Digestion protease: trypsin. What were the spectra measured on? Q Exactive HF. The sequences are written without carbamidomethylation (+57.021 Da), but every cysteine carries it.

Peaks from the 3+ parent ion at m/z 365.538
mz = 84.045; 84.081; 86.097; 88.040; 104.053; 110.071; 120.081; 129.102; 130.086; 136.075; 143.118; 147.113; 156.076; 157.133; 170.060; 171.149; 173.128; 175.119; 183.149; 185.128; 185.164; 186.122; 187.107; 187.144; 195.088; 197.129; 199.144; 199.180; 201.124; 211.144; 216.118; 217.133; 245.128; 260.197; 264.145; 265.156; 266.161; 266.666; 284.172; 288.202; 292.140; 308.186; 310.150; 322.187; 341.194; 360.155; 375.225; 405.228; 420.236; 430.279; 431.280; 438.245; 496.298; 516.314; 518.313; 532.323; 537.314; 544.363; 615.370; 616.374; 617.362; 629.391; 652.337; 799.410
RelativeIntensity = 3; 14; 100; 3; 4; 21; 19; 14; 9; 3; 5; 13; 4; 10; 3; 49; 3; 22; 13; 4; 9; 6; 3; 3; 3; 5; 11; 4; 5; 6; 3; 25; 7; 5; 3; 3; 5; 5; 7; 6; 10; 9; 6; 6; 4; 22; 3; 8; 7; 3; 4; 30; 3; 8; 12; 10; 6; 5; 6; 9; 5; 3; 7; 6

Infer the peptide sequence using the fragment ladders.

The neutral mass of the precursor (m/z 365.538, 3+) is 1093.592 Da.

y series, C-terminal end first, starting from the mass of water plus a proton (19.018):
y1 147.113: +128.095 = K
y2 284.172: +137.059 = H
y3 341.194: +57.022 = G
y4 438.245: +97.051 = P
y5 537.314: +99.069 = V
y6 652.337: +115.023 = D
y7 799.410: +147.073 = F
From the final y ion to the full peptide (MH+): 295.19 = a gap of unknown composition

Result: [gap 295.19]FDVPGHK, incomplete where a mass is shown.

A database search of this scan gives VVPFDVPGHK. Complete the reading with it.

VVP weighs 295.190, for the gap of 295.19.
The whole peptide comes to 1093.592 Da, against 1093.592 measured.

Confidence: 0.99
Ions assigned: imm K-17 = 84.081 | imm D = 88.040 | imm H = 110.071 | imm F = 120.081 | y1-18 = 129.102 | y1-17 = 130.086 | y1 = 147.113 | a2 = 171.149 | b2 = 199.144 | y2-18 = 266.161 | y2 = 284.172 | int(PGH) = 292.140 | y3 = 341.194 | int(PFD) = 360.155 | y4-18 = 420.236 | y4 = 438.245 | y5 = 537.314 | y6 = 652.337 | y7 = 799.410